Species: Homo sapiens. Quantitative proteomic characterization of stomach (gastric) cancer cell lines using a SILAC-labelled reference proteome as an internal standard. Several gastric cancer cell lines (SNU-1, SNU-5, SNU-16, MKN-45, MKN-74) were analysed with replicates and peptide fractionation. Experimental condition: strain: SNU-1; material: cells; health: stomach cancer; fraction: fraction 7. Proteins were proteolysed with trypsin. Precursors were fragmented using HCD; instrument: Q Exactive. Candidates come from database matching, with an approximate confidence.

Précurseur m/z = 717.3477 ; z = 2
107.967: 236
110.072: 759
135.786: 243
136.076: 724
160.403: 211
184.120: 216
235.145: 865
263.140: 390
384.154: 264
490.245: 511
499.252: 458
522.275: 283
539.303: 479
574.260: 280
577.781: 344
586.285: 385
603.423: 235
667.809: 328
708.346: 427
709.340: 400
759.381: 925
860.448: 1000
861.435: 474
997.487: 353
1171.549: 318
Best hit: VYSSHTGYPGGFR[Label:13C(6)]
Reliability: 0.99
Modified residues: a heavy SILAC label on R13
Formula: C59[13C]6H90N18O19
Monoisotopic mass: 1432.6831 Da
Precursor error: -1.6 ppm
Cleavages seen: 6 of 12
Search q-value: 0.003
Protein: Large ribosomal subunit protein uL13m (MRPL13, Q9BYD1)
Residues: 76-88
Protein's organism: Homo sapiens
Measured neutral mass: 1432.681 Da
Order not shown by the fragments: G7-Y8, P9-R13
Matched peaks: 110.072: imm H | 136.076: imm Y | 235.145: a2 | 263.140: b2 | 490.245: y9-H2O++ | 499.252: y9++ | 522.275: y5-NH3 | 539.303: y5 | 574.260: b5 | 577.781: y11-NH3++ | 586.285: y11++ | 667.809: y12++ | 708.346: p-H2O++ | 759.381: y7 | 860.448: y8 | 997.487: y9 | 1171.549: y11